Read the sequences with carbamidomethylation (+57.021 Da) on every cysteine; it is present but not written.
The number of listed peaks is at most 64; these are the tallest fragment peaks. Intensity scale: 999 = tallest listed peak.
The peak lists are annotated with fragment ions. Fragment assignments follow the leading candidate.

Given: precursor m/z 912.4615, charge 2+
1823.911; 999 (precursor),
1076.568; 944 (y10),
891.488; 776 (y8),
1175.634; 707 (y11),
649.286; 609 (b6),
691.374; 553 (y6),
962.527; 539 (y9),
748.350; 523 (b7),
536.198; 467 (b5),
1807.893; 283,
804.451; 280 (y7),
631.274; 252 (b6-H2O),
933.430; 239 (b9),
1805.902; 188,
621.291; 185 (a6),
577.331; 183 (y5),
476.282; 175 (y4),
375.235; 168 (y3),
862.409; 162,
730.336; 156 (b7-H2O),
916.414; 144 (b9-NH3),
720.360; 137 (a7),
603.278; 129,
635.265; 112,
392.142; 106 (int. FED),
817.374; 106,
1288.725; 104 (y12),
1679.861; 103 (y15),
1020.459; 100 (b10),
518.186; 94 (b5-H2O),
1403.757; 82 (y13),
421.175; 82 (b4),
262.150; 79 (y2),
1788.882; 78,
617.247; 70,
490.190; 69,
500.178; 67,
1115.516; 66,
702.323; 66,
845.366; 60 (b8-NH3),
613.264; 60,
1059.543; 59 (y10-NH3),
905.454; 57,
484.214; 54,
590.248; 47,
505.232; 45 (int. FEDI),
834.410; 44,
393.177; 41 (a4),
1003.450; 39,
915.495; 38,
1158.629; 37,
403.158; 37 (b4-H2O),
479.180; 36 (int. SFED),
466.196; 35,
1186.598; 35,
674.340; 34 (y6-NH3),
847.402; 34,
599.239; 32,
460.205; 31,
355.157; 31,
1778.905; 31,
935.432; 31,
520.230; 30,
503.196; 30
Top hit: GSFEDIVNASINTTLSR
Match confidence: firm
Mods: none
Elemental formula: C77H126N22O29
Monoisotopic mass: 1822.9061 Da
Precursor mass error: +1.3 ppm
Explained intensity: 81%
Cleavages seen: 13 of 16
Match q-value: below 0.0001

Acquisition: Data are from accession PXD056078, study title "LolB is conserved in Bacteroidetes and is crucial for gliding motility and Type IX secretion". The sample derives from Flavobacterium johnsoniae. Outer membrane fractions of Flavobacterium johnsoniae wild type and lolA1 or lolB1 deletion strains grown in rich CYE medium were compared by label-free proteomics. The aim was to see which outer membrane proteins and lipoproteins, especially gliding and Type IX secretion components, depend on LolA1 and LolB1. Protease: trypsin. The data come from timsTOF Pro.